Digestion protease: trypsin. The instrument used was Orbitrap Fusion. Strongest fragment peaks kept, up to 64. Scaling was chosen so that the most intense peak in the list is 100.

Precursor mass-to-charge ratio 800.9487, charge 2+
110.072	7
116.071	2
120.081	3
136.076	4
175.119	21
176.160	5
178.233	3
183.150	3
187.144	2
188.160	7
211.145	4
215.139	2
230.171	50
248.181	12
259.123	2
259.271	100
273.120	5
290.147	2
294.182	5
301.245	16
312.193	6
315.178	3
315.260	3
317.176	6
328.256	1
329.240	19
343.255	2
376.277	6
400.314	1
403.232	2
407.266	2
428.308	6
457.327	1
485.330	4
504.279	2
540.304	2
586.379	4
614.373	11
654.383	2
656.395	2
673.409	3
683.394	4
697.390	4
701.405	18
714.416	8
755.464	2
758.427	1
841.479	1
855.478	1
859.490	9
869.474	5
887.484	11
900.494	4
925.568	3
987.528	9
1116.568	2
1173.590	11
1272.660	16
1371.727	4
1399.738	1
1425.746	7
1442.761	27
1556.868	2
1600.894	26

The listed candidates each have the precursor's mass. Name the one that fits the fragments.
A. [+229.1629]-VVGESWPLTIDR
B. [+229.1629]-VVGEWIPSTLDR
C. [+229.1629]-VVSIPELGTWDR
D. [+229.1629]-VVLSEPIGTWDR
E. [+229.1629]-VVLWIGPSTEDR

(A)
Matched b and y ion counts: 16 for A, 12 for B, 6 for C, 6 for D and 6 for E.

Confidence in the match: almost certain, 99%
Interpreted peaks:
175.119: y1
230.171: intact tag
273.120: y2-NH3
290.147: y2
294.182: int PLT-H2O
301.245: a1
312.193: int PLT
329.240: b1
400.314: a2
403.232: y3
428.308: b2
485.330: b3
504.279: y4
540.304: int PLTID
586.379: a4
614.373: b4
673.409: a5
683.394: b5-H2O
697.390: y6-NH3
701.405: b5
714.416: y6
859.490: a6
869.474: b6-H2O
887.484: b6
900.494: y7
987.528: y8
1116.568: y9
1173.590: y10
1272.660: y11
1600.894: parent